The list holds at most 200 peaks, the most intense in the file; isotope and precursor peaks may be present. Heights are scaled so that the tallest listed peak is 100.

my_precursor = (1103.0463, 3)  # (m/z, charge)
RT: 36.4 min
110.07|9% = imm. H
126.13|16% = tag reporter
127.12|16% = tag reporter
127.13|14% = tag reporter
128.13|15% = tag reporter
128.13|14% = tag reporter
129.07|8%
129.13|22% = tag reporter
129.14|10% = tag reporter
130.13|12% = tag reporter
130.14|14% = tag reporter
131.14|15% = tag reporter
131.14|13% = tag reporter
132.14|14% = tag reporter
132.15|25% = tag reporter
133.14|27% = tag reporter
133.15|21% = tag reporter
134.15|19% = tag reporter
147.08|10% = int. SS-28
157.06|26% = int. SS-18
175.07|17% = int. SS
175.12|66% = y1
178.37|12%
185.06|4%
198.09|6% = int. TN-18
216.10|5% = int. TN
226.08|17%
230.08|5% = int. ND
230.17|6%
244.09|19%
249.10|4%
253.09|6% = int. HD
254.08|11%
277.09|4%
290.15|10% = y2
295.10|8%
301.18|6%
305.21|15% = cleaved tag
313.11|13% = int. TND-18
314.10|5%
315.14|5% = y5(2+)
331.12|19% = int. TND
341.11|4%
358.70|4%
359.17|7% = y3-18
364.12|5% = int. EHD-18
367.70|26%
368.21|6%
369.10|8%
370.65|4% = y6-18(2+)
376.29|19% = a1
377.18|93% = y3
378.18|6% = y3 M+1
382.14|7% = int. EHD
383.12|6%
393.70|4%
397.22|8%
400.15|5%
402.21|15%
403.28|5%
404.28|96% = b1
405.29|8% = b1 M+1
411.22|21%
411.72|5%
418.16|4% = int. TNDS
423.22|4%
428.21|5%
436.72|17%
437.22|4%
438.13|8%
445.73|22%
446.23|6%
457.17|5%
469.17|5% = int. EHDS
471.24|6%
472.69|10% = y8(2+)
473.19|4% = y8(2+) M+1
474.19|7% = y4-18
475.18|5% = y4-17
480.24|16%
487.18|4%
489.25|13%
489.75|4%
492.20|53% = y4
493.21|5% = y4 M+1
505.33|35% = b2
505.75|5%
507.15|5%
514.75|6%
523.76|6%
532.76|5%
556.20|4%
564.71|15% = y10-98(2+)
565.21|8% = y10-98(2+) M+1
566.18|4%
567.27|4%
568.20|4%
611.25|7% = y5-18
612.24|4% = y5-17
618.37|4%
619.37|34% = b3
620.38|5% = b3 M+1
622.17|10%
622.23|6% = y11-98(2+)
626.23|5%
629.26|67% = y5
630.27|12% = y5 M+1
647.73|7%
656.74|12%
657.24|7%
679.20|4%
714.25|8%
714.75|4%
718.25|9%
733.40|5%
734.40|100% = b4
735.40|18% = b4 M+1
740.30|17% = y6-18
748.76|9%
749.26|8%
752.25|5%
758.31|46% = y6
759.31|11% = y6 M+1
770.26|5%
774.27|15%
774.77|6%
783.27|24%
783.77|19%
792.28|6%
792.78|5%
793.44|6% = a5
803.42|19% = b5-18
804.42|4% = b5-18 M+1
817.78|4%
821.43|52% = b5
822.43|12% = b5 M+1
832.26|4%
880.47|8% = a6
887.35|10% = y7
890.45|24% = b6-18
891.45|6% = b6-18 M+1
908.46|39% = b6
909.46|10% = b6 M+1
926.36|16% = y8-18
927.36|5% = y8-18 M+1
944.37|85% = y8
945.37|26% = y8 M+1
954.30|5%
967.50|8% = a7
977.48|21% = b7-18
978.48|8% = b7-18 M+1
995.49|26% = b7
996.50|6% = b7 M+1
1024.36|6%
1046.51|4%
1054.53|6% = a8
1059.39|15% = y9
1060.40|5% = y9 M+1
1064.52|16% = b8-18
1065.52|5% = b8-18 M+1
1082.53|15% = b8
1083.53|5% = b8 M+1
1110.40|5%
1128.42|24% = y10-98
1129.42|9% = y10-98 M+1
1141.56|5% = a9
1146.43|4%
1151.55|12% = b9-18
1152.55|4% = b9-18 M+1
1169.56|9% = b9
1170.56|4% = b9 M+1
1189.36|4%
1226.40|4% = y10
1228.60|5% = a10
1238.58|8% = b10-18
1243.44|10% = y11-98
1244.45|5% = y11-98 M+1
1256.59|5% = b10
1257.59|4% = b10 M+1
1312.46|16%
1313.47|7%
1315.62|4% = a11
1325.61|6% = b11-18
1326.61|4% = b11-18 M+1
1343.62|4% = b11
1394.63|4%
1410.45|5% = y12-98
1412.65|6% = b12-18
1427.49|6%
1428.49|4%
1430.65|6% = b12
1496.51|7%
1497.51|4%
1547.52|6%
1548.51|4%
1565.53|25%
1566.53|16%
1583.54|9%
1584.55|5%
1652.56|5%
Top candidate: [TMTpro]-VTNDSSSSSSSSSS[Phospho]DS[Phospho]DS[Phospho]DGEEHDSDR, likely / [TMTpro]-VTNDSSSSSSSSS[Phospho]SDS[Phospho]DS[Phospho]DGEEHDSDR, long shot
Localization is not certain.
Source protein: NADH dehydrogenase (Ubiquinone) flavoprotein 3 (Ndufv3, Q91WP8)
Position in protein: 148-174
Species: Mus musculus
Precursor neutral mass: 3306.117 Da

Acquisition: The biological material was derived from Mus musculus. Conditions of this sample: material: pancreas tissue; extract: phosphopeptide enrichment (Fe-NTA). The peptides come from proteins digested with trypsin. Spectra were acquired by HCD fragmentation; the instrument was Orbitrap Fusion Lumos.